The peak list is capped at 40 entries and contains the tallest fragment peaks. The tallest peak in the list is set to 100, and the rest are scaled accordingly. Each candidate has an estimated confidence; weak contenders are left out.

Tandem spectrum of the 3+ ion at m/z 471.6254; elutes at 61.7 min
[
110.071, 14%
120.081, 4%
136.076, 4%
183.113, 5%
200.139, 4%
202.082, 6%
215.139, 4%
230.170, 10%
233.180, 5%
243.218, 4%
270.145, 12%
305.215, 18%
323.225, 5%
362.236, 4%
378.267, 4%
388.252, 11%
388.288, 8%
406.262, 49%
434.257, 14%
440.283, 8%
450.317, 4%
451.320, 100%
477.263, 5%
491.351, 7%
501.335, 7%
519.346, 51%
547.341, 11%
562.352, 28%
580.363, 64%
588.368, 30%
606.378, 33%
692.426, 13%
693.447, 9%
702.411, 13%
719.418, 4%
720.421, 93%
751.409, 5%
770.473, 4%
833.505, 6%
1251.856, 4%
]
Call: [TMTpro]-TLSNLEK[TMTpro] [0.99]
Molecular formula: C50[13C]14H111N11[15N]4O19
Theoretical neutral mass: 1411.8532 Da
Explained intensity: 78%
Backbone bonds with an ion: 6 of 6
Source protein: Coiled-coil domain-containing protein 22 (Ccdc22, P86182)
Protein positions: 599-605
Organism: Rattus norvegicus
Residues the ladder does not order: none
Marked peaks:
[
110.071, 14% <unknown>
120.081, 4% <unknown>
136.076, 4% <unknown>
183.113, 5% <unknown>
200.139, 4% <unknown>
202.082, 6% <int. SN>
215.139, 4% <unknown>
230.170, 10% <unknown>
233.180, 5% <unknown>
243.218, 4% <unknown>
270.145, 12% <unknown>
305.215, 18% <whole tag>
323.225, 5% <unknown>
362.236, 4% <unknown>
378.267, 4% <a1>
388.252, 11% <unknown>
388.288, 8% <unknown>
406.262, 49% <b1>
434.257, 14% <unknown>
440.283, 8% <unknown>
450.317, 4% <unknown>
451.320, 100% <y1>
477.263, 5% <unknown>
491.351, 7% <a2>
501.335, 7% <b2-H2O>
519.346, 51% <b2>
547.341, 11% <unknown>
562.352, 28% <y2-H2O>
580.363, 64% <y2>
588.368, 30% <b3-H2O>
606.378, 33% <b3>
692.426, 13% <a4>
693.447, 9% <y3>
702.411, 13% <b4-H2O>
719.418, 4% <unknown>
720.421, 93% <b4>
751.409, 5% <unknown>
770.473, 4% <unknown>
833.505, 6% <b5>
1251.856, 4% <unknown>
]

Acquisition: The sample originates from Rattus norvegicus. The sample: material: hippocampus; time: young adult (8 weeks old at start); tmt mix: ethanol gavage and water gavage rats; fraction: 7. Proteins were proteolysed with trypsin. Acquired on Q Exactive HF.